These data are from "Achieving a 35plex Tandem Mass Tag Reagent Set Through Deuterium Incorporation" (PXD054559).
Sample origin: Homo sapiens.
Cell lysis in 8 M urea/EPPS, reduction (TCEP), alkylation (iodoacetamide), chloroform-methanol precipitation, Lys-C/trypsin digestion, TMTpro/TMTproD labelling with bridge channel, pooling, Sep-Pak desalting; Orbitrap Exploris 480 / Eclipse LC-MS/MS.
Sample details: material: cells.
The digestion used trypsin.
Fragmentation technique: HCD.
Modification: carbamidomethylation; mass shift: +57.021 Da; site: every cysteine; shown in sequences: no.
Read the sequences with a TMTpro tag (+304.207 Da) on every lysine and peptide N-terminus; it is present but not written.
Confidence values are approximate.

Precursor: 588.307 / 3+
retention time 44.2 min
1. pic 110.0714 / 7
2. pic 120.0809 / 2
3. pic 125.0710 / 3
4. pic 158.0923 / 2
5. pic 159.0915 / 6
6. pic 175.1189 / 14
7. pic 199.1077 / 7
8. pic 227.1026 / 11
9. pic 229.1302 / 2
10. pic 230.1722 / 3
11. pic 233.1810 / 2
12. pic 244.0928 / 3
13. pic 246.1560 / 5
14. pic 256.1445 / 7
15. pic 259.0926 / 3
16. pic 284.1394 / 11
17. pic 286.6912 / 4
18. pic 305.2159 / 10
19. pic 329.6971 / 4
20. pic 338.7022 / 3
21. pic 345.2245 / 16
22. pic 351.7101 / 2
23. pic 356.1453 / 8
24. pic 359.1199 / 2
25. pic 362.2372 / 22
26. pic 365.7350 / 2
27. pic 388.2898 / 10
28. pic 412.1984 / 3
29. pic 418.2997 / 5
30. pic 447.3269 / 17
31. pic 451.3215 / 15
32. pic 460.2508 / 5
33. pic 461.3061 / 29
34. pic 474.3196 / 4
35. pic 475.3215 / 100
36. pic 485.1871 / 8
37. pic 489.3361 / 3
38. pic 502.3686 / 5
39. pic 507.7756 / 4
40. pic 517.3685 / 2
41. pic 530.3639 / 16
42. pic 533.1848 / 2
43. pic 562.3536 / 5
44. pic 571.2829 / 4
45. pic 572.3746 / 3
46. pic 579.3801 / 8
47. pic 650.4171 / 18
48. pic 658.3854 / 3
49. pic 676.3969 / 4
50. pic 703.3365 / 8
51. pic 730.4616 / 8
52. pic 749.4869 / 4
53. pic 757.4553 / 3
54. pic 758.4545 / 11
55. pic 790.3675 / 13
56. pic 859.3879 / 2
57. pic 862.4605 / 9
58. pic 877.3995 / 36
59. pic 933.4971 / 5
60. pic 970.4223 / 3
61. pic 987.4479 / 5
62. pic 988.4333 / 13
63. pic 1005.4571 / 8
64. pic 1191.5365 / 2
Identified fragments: y1 +R 175.1189 | y2 +A 246.1560 | y3 +V 345.2245 | y4 +D 460.2508 | y6 +DQ 703.3365 | y7 +S 790.3675 | y8 +S 877.3995 | y9 +Q 1005.4571 | y10 +W 1191.5365 | b1 +G 362.2372 | b2 +L 475.3215 | b3 +P 572.3746 | b4 +W 758.4545 | y1-NH3 158.0923 | y2-NH3 229.1302 | y5-NH3 571.2829 | y8-H2O 859.3879 | y9-H2O 987.4479 | y9-NH3 988.4333 | a2 447.3269 | a4 730.4616 | int. DQ 244.0928 | int. PW-CO 256.1445 | int. PW 284.1394 | int. DQD 359.1199 | int. PWQ 412.1984 | W immonium 159.0915 | intact tag 305.2159
Proposed sequence: GLPWQSSDQDVAR - 0.99
Mods: only the fixed ones; Calculated mass: 1761.8971 Da; Species: Homo sapiens; Precursor neutral mass: 1761.899 Da